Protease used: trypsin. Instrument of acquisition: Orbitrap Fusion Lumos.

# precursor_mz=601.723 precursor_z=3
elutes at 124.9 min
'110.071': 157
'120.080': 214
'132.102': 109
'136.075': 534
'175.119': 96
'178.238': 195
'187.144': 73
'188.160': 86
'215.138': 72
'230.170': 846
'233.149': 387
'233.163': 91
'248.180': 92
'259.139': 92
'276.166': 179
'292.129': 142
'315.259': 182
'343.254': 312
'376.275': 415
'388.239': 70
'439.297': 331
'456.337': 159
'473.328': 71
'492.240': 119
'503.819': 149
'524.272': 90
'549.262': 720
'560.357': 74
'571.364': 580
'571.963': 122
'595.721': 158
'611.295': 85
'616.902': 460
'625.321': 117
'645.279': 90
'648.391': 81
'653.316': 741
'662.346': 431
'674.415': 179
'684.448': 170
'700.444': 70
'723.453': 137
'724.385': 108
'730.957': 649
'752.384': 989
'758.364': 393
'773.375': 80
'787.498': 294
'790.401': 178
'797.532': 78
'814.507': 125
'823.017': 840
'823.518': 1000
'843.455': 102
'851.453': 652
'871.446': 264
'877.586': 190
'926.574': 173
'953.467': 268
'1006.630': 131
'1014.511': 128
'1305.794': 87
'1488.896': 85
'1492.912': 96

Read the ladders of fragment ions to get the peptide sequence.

Taking the precursor at m/z 601.723 with its charge of 3+, we get a neutral mass of 1802.147 Da.

y series read C-terminus first; origin at water plus a proton (19.018):
y1 376.275: +357.257 = K(+229.16)
y? 877.586: +501.311 = unidentified residues
y? 1006.630: +129.044 = E
Final y -> MH+: 796.52 = unidentified residues

b ladder (N-terminus first), start = proton (1.007):
b1 343.254: +342.247 = L/I with the terminal +229.16
b2 456.337: +113.083 = L/I
b3 571.364: +115.027 = D
b4 684.448: +113.084 = L/I
b5 797.532: +113.084 = L/I
b6 926.574: +129.042 = E

Result: [+229.1629]-LLDLLE(501.311 Da)K[+229.1629], incomplete where a mass is shown. L = Leu or Ile.

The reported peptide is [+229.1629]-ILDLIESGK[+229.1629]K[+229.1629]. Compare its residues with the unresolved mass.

- SGK[+229.1629]: calculated 501.311, observed 501.311
The peptide's calculated mass is 1802.149 Da.

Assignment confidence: near certain, 99%
Peaks accounted for: 230.170 is whole tag, 730.957 is y9++, 571.364 is b3, 616.902 is y7++, 376.275 is y1, 439.297 is y4++, 343.254 is b1, 877.586 is y4, 315.259 is a1, 674.415 is y8++, 926.574 is b6, 684.448 is b4, 456.337 is b2, 595.721 is parent-H2O+++, 503.819 is y5++, 1006.630 is y5, 797.532 is b5, 560.357 is y6++